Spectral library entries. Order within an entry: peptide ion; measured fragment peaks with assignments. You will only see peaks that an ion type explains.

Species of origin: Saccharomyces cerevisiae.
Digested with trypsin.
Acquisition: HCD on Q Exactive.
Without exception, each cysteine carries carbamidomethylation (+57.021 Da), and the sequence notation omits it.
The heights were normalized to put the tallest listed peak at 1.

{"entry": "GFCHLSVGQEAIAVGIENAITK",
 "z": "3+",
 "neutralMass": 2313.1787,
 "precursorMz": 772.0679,
 "data": [[185.130,0.063,"int. AI"],[186.089,0.074,"int. GQ"],[228.135,0.198,"int. AVG"],[243.132,0.075,"int. IE"],[248.160,0.133,"y2"],[315.133,0.072,"int. GQE"],[341.218,0.115,"int. IAVG"],[386.168,0.062,"int. GQEA"],[493.730,0.073,"b9^2+"],[546.323,0.116,"y5"],[558.250,0.226,"b10^2+"],[593.771,0.489,"b11^2+"],[615.281,0.092,"b5"],[641.801,0.076,"b12-17^2+"],[650.310,0.121,"b12^2+"],[675.364,0.201,"y6"],[766.395,0.114,"parent-17^3+"],[783.359,0.098,"b7-18"],[788.451,0.248,"y7"],[801.374,0.189,"b7"],[845.475,1.000,"y8"],[944.546,0.424,"y9"],[1015.580,0.483,"y10"],[1128.667,0.159,"y11"],[1186.516,0.328,"b11"],[1299.620,0.074,"b12"]]}
Confidence: confident

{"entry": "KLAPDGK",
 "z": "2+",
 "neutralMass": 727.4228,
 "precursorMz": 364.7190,
 "data": [[70.066,0.258,"imm(P)"],[84.082,1.000,"imm(K-17)"],[86.097,0.387,"imm(L/I)"],[101.108,0.056,"a1"],[129.102,0.733,"y1-18"],[130.086,0.105,"y1-17"],[147.113,0.312,"y1"],[186.124,0.078,"y2-18"],[204.134,0.180,"y2"],[356.203,0.236,"parent-17^2+"],[416.213,0.065,"y4"],[487.250,0.108,"y5"]]}
Confidence: confident

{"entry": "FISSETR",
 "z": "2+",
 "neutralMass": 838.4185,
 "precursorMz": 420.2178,
 "data": [[60.046,0.031,"imm(S)"],[74.061,0.040,"imm(T)"],[84.045,0.031,"imm(E-18)"],[86.097,0.664,"imm(L/I)"],[102.055,0.032,"imm(E)"],[120.081,0.800,"imm(F)"],[175.119,0.138,"y1"],[233.165,0.821,"a2"],[261.160,0.103,"b2"],[276.167,0.169,"y2"],[405.210,0.023,"y3"],[492.242,0.046,"y4"],[579.274,1.000,"y5"],[692.354,0.058,"y6"]]}
Confidence: confident